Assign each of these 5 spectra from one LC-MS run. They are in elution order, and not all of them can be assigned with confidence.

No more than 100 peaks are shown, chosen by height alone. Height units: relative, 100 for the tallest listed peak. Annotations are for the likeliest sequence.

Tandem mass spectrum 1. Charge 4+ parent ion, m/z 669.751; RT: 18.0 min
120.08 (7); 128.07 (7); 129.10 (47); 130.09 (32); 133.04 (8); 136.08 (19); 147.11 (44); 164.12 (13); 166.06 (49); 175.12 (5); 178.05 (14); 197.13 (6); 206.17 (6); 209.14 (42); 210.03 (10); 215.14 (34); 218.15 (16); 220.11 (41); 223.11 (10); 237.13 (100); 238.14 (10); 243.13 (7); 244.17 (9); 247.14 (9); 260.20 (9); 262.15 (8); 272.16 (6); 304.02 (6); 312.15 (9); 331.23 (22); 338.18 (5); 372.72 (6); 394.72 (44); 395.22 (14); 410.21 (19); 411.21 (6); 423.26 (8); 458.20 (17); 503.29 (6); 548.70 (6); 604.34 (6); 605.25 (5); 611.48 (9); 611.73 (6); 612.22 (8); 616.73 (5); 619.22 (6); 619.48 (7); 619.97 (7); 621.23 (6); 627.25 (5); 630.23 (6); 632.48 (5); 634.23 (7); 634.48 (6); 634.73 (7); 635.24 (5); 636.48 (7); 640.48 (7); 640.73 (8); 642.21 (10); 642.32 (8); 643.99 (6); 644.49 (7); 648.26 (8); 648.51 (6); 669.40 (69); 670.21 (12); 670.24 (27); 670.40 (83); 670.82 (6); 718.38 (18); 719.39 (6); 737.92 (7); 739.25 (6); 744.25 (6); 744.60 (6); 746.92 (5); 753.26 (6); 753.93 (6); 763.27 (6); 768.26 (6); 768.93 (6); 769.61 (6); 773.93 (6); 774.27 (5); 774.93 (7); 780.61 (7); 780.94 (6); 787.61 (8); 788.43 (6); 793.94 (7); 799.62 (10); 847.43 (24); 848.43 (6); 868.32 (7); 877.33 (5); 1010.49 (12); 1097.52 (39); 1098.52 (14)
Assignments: none
Candidates, best first: unassigned
Observed mass: 2674.975 Da
Part of the spectrum fits: EISYENTQISR, 2+, precursor 670.33. Ions: y1 175.12, b2 243.13, y2 262.15, y4 503.29, y5 604.34, y6 718.38, y7 847.43, y8 1010.49, y9 1097.52

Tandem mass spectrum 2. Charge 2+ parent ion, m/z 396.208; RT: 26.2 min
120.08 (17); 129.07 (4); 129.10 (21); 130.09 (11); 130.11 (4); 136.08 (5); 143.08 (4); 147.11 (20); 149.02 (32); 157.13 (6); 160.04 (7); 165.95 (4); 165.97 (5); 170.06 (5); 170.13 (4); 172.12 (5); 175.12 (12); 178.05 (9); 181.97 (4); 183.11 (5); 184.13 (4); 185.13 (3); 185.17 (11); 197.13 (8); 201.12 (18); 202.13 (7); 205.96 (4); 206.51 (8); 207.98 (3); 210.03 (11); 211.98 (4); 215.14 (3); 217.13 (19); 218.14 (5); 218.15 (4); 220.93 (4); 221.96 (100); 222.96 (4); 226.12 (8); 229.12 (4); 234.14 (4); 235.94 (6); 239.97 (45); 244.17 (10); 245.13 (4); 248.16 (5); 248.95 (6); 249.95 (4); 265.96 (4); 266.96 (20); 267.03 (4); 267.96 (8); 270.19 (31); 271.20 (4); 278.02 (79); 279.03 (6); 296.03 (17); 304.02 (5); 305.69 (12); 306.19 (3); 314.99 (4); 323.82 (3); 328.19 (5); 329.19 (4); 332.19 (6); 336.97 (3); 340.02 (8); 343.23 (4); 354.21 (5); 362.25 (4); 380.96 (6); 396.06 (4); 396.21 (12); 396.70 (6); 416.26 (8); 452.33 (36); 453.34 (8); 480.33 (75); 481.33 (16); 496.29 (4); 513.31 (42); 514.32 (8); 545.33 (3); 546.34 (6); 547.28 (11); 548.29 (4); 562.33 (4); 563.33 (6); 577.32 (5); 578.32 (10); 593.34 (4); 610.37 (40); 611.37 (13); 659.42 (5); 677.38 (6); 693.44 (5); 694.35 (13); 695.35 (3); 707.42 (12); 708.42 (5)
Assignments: none
Candidates, best first: unassigned
Observed mass: 790.401 Da
Part of the spectrum fits: RLPLPPPQIR, 3+, precursor 396.25. Ions: y1 175.12, b2 270.19, y3 416.26, b4 480.33, y4 513.31, y5 610.37, y6 707.42

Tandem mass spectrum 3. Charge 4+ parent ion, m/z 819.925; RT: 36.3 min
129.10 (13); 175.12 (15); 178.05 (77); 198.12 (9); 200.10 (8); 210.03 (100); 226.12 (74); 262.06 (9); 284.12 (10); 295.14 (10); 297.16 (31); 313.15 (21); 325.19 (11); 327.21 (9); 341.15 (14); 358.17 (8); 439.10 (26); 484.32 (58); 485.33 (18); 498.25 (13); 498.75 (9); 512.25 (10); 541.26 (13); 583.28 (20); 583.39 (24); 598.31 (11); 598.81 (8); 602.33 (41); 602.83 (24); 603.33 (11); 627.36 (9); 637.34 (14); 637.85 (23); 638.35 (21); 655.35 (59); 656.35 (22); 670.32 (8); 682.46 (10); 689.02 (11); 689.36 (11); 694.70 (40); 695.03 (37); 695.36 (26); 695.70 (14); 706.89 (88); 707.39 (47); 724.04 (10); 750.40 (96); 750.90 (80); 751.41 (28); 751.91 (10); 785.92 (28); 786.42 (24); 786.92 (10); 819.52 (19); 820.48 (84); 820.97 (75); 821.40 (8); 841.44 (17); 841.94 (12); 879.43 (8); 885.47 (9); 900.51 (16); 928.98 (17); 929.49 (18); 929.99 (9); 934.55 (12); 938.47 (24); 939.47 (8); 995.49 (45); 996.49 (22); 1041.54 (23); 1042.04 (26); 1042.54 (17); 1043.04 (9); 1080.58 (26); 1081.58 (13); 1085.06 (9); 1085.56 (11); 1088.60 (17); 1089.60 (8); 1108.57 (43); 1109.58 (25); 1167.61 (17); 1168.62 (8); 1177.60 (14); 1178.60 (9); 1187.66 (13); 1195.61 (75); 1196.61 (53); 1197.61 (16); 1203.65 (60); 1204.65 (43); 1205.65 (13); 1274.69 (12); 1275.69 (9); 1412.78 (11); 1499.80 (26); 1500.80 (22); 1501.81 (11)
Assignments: none
Candidates, best first: no peptide assigned
Observed mass: 3275.671 Da

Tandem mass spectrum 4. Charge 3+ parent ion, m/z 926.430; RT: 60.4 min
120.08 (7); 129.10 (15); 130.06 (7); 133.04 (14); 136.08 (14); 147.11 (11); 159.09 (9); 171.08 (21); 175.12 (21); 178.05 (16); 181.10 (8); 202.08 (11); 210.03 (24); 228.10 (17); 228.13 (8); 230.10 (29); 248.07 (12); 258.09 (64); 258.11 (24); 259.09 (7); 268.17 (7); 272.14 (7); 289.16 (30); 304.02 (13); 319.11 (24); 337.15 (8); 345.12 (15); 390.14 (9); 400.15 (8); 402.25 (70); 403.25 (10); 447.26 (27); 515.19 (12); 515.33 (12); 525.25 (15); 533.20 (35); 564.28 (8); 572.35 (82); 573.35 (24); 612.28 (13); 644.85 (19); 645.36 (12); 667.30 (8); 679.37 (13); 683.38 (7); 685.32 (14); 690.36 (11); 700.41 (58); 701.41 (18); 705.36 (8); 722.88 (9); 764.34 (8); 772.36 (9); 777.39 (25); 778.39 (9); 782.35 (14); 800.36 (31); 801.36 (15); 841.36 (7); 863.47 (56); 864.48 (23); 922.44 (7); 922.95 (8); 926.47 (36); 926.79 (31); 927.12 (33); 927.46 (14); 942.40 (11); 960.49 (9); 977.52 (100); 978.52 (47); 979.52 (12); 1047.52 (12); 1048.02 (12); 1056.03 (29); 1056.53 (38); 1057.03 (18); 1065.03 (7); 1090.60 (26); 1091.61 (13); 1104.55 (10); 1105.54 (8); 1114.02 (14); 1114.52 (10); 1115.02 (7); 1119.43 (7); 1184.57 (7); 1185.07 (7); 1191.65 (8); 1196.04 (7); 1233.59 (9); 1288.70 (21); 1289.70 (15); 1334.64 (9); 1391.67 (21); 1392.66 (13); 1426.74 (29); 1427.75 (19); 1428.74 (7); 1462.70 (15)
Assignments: none
Candidates, best first: unidentified
Observed mass: 2776.268 Da

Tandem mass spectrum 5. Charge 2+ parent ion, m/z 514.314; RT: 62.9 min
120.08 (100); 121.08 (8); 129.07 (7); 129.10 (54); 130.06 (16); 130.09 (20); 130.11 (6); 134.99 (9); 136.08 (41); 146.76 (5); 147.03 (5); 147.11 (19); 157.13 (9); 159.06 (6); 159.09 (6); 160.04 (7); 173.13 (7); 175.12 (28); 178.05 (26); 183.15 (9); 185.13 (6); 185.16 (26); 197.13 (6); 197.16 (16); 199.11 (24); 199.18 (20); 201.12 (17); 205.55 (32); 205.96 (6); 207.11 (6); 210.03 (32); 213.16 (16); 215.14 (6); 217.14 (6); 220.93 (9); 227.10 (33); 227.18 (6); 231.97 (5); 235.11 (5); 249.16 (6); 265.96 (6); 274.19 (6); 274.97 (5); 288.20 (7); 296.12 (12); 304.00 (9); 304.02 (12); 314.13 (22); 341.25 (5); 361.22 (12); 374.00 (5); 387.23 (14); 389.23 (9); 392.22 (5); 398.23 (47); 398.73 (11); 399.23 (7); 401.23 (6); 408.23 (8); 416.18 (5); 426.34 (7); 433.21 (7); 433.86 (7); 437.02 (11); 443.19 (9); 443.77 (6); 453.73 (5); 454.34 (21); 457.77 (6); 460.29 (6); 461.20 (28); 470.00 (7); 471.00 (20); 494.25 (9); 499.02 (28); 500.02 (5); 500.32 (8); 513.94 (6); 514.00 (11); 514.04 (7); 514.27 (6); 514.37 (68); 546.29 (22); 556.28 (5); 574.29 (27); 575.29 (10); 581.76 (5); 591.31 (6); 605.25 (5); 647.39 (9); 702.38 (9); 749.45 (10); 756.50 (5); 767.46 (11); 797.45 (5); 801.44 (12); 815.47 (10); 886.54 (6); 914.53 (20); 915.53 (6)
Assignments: none
Candidates, best first: not identified
Observed mass: 1026.613 Da

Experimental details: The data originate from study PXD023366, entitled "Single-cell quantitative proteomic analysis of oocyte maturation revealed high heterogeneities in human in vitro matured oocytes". This one is from Homo sapiens. The sample: material: oocyte (single cell); time: germinal vesicle stage; treatment: none (immature). The digesting enzyme was trypsin. Mass spectrometer Q Exactive HF, fragmentation HCD.